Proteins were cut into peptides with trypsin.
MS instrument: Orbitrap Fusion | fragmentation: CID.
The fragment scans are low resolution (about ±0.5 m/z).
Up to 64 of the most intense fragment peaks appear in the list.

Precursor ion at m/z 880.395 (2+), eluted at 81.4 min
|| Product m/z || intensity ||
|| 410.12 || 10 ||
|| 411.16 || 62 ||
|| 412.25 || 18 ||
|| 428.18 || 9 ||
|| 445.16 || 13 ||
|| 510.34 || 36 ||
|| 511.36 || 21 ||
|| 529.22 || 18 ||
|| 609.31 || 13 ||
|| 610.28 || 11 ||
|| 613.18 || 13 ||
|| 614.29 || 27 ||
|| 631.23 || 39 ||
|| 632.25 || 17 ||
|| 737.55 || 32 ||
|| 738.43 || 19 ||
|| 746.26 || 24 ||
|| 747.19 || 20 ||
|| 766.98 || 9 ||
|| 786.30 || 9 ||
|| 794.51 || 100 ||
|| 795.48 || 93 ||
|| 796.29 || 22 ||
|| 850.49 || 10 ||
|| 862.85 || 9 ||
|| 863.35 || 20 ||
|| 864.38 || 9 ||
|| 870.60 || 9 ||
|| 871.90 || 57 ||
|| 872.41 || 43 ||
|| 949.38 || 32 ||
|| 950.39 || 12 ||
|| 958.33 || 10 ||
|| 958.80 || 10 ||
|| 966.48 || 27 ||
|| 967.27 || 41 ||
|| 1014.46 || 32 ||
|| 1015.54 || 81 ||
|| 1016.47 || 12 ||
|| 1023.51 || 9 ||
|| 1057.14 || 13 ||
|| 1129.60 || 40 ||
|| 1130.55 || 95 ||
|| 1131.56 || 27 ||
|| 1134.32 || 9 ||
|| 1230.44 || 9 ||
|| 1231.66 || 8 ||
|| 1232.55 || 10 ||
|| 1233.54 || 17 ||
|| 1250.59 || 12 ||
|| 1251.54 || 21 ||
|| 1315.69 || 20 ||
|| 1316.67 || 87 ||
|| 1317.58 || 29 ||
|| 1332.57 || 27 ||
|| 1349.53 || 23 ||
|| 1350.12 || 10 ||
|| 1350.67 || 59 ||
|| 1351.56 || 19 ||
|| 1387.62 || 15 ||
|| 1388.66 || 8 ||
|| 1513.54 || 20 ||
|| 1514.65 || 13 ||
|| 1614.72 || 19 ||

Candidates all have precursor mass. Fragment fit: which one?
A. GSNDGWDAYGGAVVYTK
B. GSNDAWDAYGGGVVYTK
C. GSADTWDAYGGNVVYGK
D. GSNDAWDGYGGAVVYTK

GSNDAWDGYGGAVVYTK, labeled D.

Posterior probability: 0.99
Peak annotations: 411.16 is y3; 510.34 is y4; 609.31 is y5; 737.55 is y7; 794.51 is y8; 1014.46 is y10; 1129.60 is y11; 1315.69 is y12; 445.16 is b5; 631.23 is b6; 746.26 is b7; 966.48 is b9; 1023.51 is b10; 1250.59 is b13; 1349.53 is b14; 428.18 is b5-NH3; 613.18 is b6-H2O; 614.29 is b6-NH3; 786.30 is b8-NH3; 949.38 is b9-NH3; 1134.32 is b12-NH3; 1232.55 is b13-H2O; 1233.54 is b13-NH3; 1332.57 is b14-NH3; 412.25 is y3 isotope; 632.25 is b6 isotope; 738.43 is y7 isotope; 950.39 is b9-NH3 isotope